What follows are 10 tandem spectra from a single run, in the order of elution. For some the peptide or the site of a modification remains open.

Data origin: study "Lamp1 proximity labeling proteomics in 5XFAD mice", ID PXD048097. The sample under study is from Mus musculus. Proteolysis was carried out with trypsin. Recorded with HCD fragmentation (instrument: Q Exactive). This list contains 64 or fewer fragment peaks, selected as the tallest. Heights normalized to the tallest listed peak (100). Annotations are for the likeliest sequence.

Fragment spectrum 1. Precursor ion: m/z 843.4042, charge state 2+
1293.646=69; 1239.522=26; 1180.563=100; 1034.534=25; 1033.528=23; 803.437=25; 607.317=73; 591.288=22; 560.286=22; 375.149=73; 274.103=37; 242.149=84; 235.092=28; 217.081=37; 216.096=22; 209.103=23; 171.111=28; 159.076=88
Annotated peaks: 235.092 y2, 242.149 b2, 607.317 b5, 803.437 b7, 1033.528 b9, 1180.563 b10, 1293.646 b11, 217.081 y2-18, 274.103 y3-18, 375.149 y4-18, 159.076 int TG, 1034.534 b9 isotope
Sequences that fit:
  LQVEHPVTEM[+15.9949]ITGTD (0.99)
Mods: oxidation on M10
Precursor mass error: -2.3 ppm
Matched intensity: 82%
Peptide ends: one end was not made by the enzyme

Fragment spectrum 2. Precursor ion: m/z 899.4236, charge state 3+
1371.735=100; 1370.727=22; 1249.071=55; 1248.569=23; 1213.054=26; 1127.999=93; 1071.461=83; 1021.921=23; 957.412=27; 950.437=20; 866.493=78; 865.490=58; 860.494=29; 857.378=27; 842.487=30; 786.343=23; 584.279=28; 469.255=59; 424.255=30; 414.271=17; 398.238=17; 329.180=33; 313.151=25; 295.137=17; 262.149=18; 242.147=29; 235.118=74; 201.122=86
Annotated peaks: 469.255 y3, 584.279 y4, 786.343 y6, 857.378 y7, 957.412 y17^2, 1021.921 y18^2, 1071.461 y19^2, 1127.999 y20^2, 1213.054 y22^2, 1248.569 y23^2, 201.122 b2, 329.180 b4, 424.255 b5-18, 242.147 int IQ, 1249.071 y23^2 isotope
Sequences that fit:
  TVAGIIVEPIQSEGGDNHASDDFFR and a sodium ion in place of a proton (+21.982 Da), position not fixed by the fragments (0.40)

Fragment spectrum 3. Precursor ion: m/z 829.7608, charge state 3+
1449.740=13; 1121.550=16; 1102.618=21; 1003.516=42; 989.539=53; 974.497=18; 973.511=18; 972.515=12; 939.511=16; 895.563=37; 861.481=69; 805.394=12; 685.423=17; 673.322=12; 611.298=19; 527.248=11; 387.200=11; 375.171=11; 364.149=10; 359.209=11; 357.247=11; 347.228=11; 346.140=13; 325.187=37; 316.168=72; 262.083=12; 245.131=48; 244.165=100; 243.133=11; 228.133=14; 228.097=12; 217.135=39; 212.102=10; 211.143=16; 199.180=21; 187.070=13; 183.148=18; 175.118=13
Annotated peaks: 244.165 y2, 357.247 y3, 861.481 y8, 989.539 y9, 1102.618 y10, 245.131 b2, 316.168 b3, 387.200 b4, 972.515 y9-17, 217.135 a2, 359.209 a4, 183.148 int PI-28, 211.143 int PI, 212.102 int NP, 228.133 int IN, 325.187 int PIN
Sequences that fit:
  MLAAPINPSDIN[+0.9840]M[+15.9949]IQGNYGLLPK (0.35)
  MLAAPIN[+0.9840]PSDINM[+15.9949]IQGNYGLLPK (0.35)
  MLAAPINPSDINM[+15.9949]IQGNYGLLPK selected as M+1 (0.15)
Deamidation and a 13C precursor both add about 1 Da.

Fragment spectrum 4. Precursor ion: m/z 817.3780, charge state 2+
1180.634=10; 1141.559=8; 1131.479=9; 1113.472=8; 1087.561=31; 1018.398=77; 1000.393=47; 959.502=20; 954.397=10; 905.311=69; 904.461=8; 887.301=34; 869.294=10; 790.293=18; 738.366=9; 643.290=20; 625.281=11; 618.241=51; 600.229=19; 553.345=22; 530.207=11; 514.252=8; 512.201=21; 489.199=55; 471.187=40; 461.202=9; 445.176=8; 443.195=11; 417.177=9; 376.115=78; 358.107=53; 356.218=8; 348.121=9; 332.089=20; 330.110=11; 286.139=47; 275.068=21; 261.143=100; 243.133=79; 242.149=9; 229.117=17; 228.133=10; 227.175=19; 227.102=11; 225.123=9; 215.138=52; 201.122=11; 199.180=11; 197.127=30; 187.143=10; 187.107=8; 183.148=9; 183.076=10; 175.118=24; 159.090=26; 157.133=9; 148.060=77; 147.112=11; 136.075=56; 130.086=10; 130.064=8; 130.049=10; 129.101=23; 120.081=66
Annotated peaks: 148.060 y1, 261.143 y2, 275.068 b2, 376.115 b3, 489.199 b4, 618.241 b5, 790.293 b7, 905.311 b8, 1018.398 b9, 1131.479 b10, 130.049 y1-18, 243.133 y2-18, 358.107 b3-18, 471.187 b4-18, 600.229 b5-18, 887.301 b8-18, 1000.393 b9-18, 1113.472 b10-18, 348.121 a3, 461.202 a4, 187.143 int TL-28, 197.127 int TL-18, 199.180 int LI-28, 201.122 int DL-28, 215.138 int TL, 227.175 int LI, 229.117 int DL, 356.218 int ILE
Sequences that fit:
  [+27.9949]-DMTLEGDDLILEIE (0.90)
Mods: formylation on the N-terminus
Precursor mass error: -1.6 ppm
Matched intensity: 63%

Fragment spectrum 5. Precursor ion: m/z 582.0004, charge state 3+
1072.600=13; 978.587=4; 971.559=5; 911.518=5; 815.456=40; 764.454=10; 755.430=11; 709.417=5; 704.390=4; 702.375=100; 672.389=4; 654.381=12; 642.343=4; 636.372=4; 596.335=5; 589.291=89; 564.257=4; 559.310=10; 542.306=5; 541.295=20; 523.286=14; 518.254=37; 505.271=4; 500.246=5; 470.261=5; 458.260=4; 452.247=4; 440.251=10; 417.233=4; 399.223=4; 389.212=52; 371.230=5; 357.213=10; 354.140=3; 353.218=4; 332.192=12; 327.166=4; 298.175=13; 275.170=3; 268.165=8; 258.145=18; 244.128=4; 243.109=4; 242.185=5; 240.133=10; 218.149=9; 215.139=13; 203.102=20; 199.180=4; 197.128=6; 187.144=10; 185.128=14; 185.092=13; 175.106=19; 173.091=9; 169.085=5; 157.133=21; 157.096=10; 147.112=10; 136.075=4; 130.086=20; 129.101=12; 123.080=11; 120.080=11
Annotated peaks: 147.112 y1, 218.149 y2, 275.170 y3, 332.192 y4, 389.212 y5, 518.254 y6, 589.291 y7, 702.375 y8, 815.456 y9, 1072.600 y11, 203.102 b2, 417.233 b4, 559.310 b6, 672.389 b7, 129.101 y1-18, 130.086 y1-17, 258.145 y3-17, 500.246 y6-18, 185.092 b2-18, 298.175 b3-18, 399.223 b4-18, 470.261 b5-18, 541.295 b6-18, 654.381 b7-18, 755.430 b8-18, 911.518 b9-18, 175.106 a2, 157.133 int AI-28, 173.091 int TA, 185.128 int AI, 187.144 int TL-28, 197.128 int TL-18, 215.139 int TL, 243.109 int GGGA, 244.128 int TAA, 353.218 int ITK[+27.9949]-18, 357.213 int LTAA, 371.230 int ITK[+27.9949]
Sequences that fit:
  TTLTAAITK[+27.9949]ILAEGGGAK (0.90)
Mods: formylation on K9
Precursor mass error: +0.9 ppm
Matched intensity: 80%

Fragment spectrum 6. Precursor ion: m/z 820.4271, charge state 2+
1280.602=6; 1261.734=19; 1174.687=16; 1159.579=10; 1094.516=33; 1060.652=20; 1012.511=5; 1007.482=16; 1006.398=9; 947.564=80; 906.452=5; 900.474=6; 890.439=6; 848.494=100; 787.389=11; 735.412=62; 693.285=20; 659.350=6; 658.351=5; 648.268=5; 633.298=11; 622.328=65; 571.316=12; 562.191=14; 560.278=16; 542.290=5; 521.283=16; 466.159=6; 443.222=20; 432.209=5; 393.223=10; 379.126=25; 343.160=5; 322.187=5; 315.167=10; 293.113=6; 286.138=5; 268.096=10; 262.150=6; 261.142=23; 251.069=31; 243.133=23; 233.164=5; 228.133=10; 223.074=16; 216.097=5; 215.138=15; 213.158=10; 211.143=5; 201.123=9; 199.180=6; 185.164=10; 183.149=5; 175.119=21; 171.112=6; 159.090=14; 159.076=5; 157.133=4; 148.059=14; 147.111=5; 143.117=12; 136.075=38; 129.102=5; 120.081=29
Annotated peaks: 175.119 y1, 322.187 y2, 393.223 y3, 521.283 y4, 622.328 y5, 735.412 y6, 848.494 y7, 947.564 y8, 1060.652 y9, 1174.687 y10, 1261.734 y11, 251.069 b2, 379.126 b3, 466.159 b4, 693.285 b6, 562.191 b5-18, 223.074 a2, 185.164 int IV-28, 213.158 int IV, 215.138 int LT, 216.097 int QS, 228.133 int VQ, 315.167 int VQS, 443.222 int QSNI, 120.081 immonium F
Sequences that fit:
  C[+47.9847]VQSNIVLLTQAFR (0.85)
Mods: trioxidation on C1
Precursor mass error: -0.2 ppm
Matched intensity: 63%

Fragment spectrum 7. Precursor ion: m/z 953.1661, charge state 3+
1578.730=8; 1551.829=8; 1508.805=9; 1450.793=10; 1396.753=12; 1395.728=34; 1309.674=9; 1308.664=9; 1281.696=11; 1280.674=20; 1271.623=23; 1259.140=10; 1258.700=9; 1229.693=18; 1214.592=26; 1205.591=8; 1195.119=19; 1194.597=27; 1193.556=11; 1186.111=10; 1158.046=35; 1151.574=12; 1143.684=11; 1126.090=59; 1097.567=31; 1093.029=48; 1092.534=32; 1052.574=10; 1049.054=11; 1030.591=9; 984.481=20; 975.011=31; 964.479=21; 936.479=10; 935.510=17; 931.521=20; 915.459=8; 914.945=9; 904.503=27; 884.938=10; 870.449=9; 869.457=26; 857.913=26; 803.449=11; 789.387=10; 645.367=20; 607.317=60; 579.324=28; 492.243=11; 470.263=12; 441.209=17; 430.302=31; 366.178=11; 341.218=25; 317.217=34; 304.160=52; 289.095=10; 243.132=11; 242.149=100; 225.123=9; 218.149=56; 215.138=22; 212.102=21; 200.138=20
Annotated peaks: 218.149 y2, 317.217 y3, 430.302 y4, 931.521 y8, 1030.591 y9, 1143.684 y10, 1280.674 y11, 1450.793 y13, 1551.829 y14, 1126.090 y20^2, 1194.597 y21^2, 1259.140 y22^2, 1308.664 y23^2, 242.149 b2, 341.218 b3, 470.263 b4, 607.317 b5, 304.160 b5^2, 803.449 b7, 904.503 b8, 1193.556 b10, 857.913 b15^2, 1092.534 b19^2, 1158.046 b20^2, 1214.592 b21^2, 200.138 y2-18, 1186.111 y21-17^2, 225.123 b2-17, 1205.591 b21-18^2, 579.324 a5, 215.138 int IT, 366.178 int VEH, 1093.029 b19^2 isotope
Sequences that fit:
  LQVEHPVTEC[+57.0215]ITGLDLVQEMILVAK with a sodium ion in place of a proton (+21.982 Da) (unlocalised) (0.90)

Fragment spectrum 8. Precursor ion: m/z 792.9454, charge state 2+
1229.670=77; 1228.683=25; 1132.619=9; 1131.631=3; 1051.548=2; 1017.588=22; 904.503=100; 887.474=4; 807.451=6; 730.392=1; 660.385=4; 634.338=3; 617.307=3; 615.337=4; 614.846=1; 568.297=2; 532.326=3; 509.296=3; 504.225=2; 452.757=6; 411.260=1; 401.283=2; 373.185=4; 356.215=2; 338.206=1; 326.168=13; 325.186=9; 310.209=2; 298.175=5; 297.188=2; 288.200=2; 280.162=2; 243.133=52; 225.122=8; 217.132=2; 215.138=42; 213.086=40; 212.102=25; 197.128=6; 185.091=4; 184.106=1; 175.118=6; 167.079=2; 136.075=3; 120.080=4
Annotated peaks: 175.118 y1, 288.200 y2, 401.283 y3, 532.326 y4, 660.385 y5, 807.451 y6, 904.503 y7, 452.757 y7^2, 1017.588 y8, 509.296 y8^2, 1132.619 y9, 1229.670 y10, 615.337 y10^2, 243.133 b2, 356.215 b3, 568.297 b5, 887.474 y7-17, 225.122 b2-18, 338.206 b3-18, 215.138 a2, 185.091 int PN[+0.9840]-28, 213.086 int PN[+0.9840], 326.168 int IPN[+0.9840], 373.185 int PFQ, 504.225 int PFQM, 617.307 int PFQML, 730.392 int PFQMLL, 120.080 immonium F
Sequences that fit:
  ELIPN[+0.9840]IPFQMLLR (0.99)
Mods: deamidation on N5
Precursor mass error: +1.1 ppm
Matched intensity: 82%

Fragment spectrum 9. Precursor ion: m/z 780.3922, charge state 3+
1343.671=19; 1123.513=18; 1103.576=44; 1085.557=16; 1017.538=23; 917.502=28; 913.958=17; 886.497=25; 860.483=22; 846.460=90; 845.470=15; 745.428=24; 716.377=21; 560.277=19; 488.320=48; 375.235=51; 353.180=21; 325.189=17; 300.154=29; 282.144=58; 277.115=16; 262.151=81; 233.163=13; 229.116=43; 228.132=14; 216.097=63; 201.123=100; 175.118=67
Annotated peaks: 175.118 y1, 262.151 y2, 375.235 y3, 488.320 y4, 745.428 y6, 846.460 y7, 917.502 y8, 1103.576 y10, 229.116 b2, 300.154 b3, 1123.513 b11, 1085.557 y10-18, 282.144 b3-18, 353.180 b4-18, 201.123 a2
Sequences that fit:
  EVAAFAQFGSDLDAATQ[+0.9840]QLLSR (0.50)
  EVAAFAQFGSDLDAATQQ[+0.9840]LLSR (0.50)
Localization is not certain.

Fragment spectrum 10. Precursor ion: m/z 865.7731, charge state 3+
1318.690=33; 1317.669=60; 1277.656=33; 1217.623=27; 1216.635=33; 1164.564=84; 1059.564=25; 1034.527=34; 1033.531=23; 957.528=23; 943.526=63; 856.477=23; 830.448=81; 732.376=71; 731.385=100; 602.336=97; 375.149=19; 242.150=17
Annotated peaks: 602.336 y4, 731.385 y5, 830.448 y6, 943.526 y7, 1216.635 y10, 1317.669 y11, 242.150 b2, 1033.531 b9, 1164.564 b10, 1277.656 b11, 375.149 int TGTD, 1034.527 b9 isotope
Sequences that fit:
  LQVEHPVTEMITGTDLVEWQLR selected as M+1 (0.85)
Mods: none
Matched intensity: 76%